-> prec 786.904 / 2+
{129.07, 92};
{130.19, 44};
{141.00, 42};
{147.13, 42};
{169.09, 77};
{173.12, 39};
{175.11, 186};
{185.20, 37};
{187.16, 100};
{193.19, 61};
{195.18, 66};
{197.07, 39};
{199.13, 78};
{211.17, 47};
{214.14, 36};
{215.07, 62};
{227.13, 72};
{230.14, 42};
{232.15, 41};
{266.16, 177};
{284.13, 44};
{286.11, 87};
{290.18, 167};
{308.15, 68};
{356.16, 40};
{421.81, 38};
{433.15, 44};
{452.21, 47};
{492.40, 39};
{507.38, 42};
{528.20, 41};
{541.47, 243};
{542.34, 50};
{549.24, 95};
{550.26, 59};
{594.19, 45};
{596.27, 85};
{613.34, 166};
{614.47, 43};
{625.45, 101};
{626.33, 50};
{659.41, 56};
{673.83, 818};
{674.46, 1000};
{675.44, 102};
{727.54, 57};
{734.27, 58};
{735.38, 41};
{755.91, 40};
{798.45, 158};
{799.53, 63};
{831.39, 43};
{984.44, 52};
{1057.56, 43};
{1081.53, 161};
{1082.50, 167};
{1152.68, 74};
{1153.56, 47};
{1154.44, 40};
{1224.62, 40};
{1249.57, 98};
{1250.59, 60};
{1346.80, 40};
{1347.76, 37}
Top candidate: ILPPAPADANPPEDR
Match confidence: near certain
PTMs: none | Formula: C69H109N19O23 | Calculated mass: 1571.7944 Da | Share of listed intensity explained: 45% | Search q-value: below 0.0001 | Measured neutral mass: 1571.793 Da
Annotated peaks:
{129.07, 92} "n/a";
{130.19, 44} "n/a";
{141.00, 42} "n/a";
{147.13, 42} "n/a";
{169.09, 77} "n/a";
{173.12, 39} "n/a";
{175.11, 186} "y1";
{185.20, 37} "n/a";
{187.16, 100} "n/a";
{193.19, 61} "n/a";
{195.18, 66} "n/a";
{197.07, 39} "n/a";
{199.13, 78} "a2";
{211.17, 47} "n/a";
{214.14, 36} "n/a";
{215.07, 62} "n/a";
{227.13, 72} "b2";
{230.14, 42} "n/a";
{232.15, 41} "n/a";
{266.16, 177} "n/a";
{284.13, 44} "n/a";
{286.11, 87} "n/a";
{290.18, 167} "y2";
{308.15, 68} "n/a";
{356.16, 40} "n/a";
{421.81, 38} "n/a";
{433.15, 44} "n/a";
{452.21, 47} "n/a";
{492.40, 39} "b5";
{507.38, 42} "n/a";
{528.20, 41} "n/a";
{541.47, 243} "y10++";
{542.34, 50} "n/a";
{549.24, 95} "n/a";
{550.26, 59} "n/a";
{594.19, 45} "n/a";
{596.27, 85} "y5-NH3";
{613.34, 166} "y5";
{614.47, 43} "y5 isotope";
{625.45, 101} "y12++";
{626.33, 50} "n/a";
{659.41, 56} "n/a";
{673.83, 818} "y13++";
{674.46, 1000} "n/a";
{675.44, 102} "n/a";
{727.54, 57} "n/a";
{734.27, 58} "n/a";
{735.38, 41} "n/a";
{755.91, 40} "n/a";
{798.45, 158} "y7";
{799.53, 63} "y7 isotope";
{831.39, 43} "n/a";
{984.44, 52} "y9";
{1057.56, 43} "b11";
{1081.53, 161} "y10";
{1082.50, 167} "n/a";
{1152.68, 74} "y11";
{1153.56, 47} "y11 isotope";
{1154.44, 40} "n/a";
{1224.62, 40} "n/a";
{1249.57, 98} "y12";
{1250.59, 60} "y12 isotope";
{1346.80, 40} "y13";
{1347.76, 37} "y13 isotope"

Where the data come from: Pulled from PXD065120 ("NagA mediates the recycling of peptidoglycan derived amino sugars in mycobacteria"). The sample comes from Mycolicibacterium smegmatis. Experimental condition: material: whole cells; medium: Middlebrook 7H9; time: mid-exponential phase (OD600 0.8); genotype: nagA deletion mutant. The protease here was trypsin. The instrument in this experiment was Orbitrap Fusion. Fragment m/z values are accurate only to about 0.5.